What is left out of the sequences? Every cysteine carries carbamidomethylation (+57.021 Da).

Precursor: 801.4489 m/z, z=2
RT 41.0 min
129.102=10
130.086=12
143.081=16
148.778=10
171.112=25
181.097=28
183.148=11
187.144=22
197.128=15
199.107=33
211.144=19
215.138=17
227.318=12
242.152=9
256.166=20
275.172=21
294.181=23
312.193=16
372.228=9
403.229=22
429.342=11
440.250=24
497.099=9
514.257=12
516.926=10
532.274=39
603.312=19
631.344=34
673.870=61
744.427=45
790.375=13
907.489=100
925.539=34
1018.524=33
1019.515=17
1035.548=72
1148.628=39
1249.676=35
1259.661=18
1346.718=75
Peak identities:
275.172  y3 +GAK
403.229  y4 +Q
532.274  y5 +E
631.344  y6 +V
744.427  y7 +L
907.489  y8 +Y
1035.548  y9 +Q
1148.628  y10 +I
1249.676  y11 +T
1346.718  y12 +P
673.870  y12++
143.081  b2 +AA
256.166  b3 +L
129.102  y1-H2O
130.086  y1-NH3
514.257  y5-H2O
1018.524  y9-NH3
171.112  PT-CO internal
181.097  PT-H2O internal
183.148  LP-CO internal
187.144  TI-CO internal
197.128  TI-H2O internal
199.107  PT internal
211.144  LP internal
215.138  TI internal
242.152  IQ internal
294.181  LPT-H2O internal
312.193  LPT internal
440.250  PTIQ internal
603.312  PTIQY internal
Top candidate: AALPTIQYLVEQGAK
Confidence in the match: confident
PTMs: none
Share of listed intensity explained: 86%
Cleavages seen: 11 of 14
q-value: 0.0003
Order not shown by the fragments: G13-K15

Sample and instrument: Protease: trypsin. Tandem mass spectra were obtained on Q Exactive HF by means of HCD fragmentation.